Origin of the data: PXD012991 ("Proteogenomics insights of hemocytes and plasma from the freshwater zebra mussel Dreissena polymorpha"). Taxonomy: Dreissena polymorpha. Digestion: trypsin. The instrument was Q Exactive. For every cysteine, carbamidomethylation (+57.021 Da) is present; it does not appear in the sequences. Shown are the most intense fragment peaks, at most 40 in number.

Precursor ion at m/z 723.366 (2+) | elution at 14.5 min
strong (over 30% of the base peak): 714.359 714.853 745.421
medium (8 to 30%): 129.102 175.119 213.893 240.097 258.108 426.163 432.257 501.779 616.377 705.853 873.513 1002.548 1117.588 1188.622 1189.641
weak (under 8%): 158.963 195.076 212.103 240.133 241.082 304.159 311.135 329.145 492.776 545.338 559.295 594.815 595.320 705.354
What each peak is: y1 (175.119) | b2-H2O (240.097) | b2-NH3 (241.082) | b2 (258.108) | y2 (304.159) | b3-H2O (311.135) | b3 (329.145) | b4-H2O (426.163) | y3 (432.257) | y8-H2O(2+) (492.776) | y8(2+) (501.779) | y4 (545.338) | y9(2+) (559.295) | y10(2+) (594.815) | y10(2+) M+1 (595.320) | y5 (616.377) | prec-H2O(2+) (714.359) | prec-NH3(2+) (714.853) | y6 (745.421) | y7 (873.513) | y8 (1002.548) | y9 (1117.588) | y10 (1188.622)
Proposed sequence: QEADEKEALKER
Estimated confidence: firm, 99%
Mods: none
Molecular formula: C59H100N18O24
Monoisotopic mass: 1444.7158 Da
Bonds covered: 10 of 11
Observed mass: 1444.717 Da
Stretches of unproven order: Q1-E2